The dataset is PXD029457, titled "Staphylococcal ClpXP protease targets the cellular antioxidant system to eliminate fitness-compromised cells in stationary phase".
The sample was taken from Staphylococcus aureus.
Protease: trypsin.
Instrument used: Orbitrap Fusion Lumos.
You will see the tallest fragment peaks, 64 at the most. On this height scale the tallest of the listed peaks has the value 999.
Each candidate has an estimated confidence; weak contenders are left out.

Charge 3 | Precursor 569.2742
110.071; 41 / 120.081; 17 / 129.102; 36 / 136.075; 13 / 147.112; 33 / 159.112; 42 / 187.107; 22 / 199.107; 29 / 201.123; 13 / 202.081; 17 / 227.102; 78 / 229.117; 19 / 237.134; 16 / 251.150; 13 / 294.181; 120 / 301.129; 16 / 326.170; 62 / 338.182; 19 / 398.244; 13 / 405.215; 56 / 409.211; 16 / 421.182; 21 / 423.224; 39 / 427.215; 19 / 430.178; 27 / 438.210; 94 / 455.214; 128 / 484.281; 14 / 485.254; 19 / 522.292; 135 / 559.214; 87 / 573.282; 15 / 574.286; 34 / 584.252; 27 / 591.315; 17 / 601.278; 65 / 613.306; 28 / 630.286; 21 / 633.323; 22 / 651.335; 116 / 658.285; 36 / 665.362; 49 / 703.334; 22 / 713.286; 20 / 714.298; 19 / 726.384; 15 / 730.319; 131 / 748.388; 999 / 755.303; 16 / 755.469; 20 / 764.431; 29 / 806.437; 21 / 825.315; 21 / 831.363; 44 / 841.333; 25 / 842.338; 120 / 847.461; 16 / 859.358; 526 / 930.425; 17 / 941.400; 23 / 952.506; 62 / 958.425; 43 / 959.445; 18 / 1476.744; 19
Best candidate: NSVHYEEVPEVEFK
Assignment confidence: 99%
Modified residues: none
Calculated monoisotopic mass: 1704.7995 Da
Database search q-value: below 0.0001
Observed mass: 1704.801 Da
Peak assignments: 110.071: imm H | 120.081: imm F | 129.102: y1-H2O | 136.075: imm Y | 147.112: y1 | 159.112: int(SV-CO) | 187.107: int(SV) | 199.107: int(PE-CO) | 201.123: int(EV-CO) | 202.081: b2 | 227.102: int(PE) | 229.117: int(EV) | 237.134: int(VH) | 294.181: y2 | 301.129: int(HY) | 326.170: y5++ | 405.215: y3-H2O | 421.182: b4-NH3 | 423.224: y3 | 430.178: b7++ | 438.210: b4 | 455.214: int(EEVP) | 522.292: y4 | 559.214: int(HYEE) | 584.252: b5-NH3 | 601.278: b5 | 633.323: y5-H2O | 651.335: y5 | 703.334: y11++ | 713.286: b6-NH3 | 730.319: b6 | 748.388: y6 | 831.363: a7 | 842.338: b7-NH3 | 847.461: y7 | 859.358: b7 | 930.425: a8 | 941.400: b8-NH3 | 958.425: b8